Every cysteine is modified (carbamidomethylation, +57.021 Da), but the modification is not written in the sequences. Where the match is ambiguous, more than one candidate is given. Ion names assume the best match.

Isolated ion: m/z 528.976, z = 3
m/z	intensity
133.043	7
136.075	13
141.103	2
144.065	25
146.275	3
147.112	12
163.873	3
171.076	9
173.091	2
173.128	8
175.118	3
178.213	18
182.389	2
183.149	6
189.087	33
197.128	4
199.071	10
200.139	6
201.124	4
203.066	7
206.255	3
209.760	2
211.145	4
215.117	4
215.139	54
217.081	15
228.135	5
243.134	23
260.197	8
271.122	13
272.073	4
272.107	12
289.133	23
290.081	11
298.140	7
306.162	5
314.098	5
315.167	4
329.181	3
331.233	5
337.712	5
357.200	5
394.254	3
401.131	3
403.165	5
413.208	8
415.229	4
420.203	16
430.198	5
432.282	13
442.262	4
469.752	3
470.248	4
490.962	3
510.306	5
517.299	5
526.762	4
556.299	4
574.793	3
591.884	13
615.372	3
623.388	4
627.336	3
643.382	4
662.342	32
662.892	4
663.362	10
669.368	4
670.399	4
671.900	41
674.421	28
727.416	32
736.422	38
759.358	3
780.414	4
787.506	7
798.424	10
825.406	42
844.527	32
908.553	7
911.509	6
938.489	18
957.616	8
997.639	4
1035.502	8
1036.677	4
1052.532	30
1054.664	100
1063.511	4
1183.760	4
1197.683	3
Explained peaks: immonium C(cam) 133.043, y1 147.112, internal TA 173.091, internal PL-CO 183.149, internal PL 211.145, a2 215.139, b2 243.134, y2 260.197, internal EC-H2O 272.073, internal CK 289.133, internal EC 290.081, y3 331.233, y5++ 337.712, y6++ 394.254, b3 403.165, internal K(+114.04)TA 415.229, y4 432.282, y10++ 591.884, internal PLGIK(+114.04) 623.388, y11-H2O++ 662.892, b11++ 663.362, y11++ 671.900, y5 674.421, y12-H2O++ 727.416, y12++ 736.422, b7-H2O 780.414, y6 787.506, b7 798.424, y7 844.527, b8 911.509, y8 957.616, y9 1054.664
Top hit: LECKPLGIK(+114.04)TALK
Confidence: 99%
Elemental formula: C70H125N19O20S
Calculated monoisotopic mass: 1583.9069 Da
Precursor neutral mass: 1583.906 Da
Termini: one end was not made by the enzyme
Order not fixed by the main ion series: none

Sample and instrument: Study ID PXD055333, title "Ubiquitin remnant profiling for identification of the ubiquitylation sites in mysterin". Source organism: Homo sapiens. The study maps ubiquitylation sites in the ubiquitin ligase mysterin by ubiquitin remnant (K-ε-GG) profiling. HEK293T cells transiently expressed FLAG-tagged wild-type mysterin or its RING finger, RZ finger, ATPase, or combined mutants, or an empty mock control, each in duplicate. Experimental condition: strain: HEK293T; material: cells; genotype: mysterin wild type overexpression; extract: K-ε-GG ubiquitin remnant peptide enrichment. The proteins had been digested by trypsin. Measured on Orbitrap Fusion Lumos (HCD).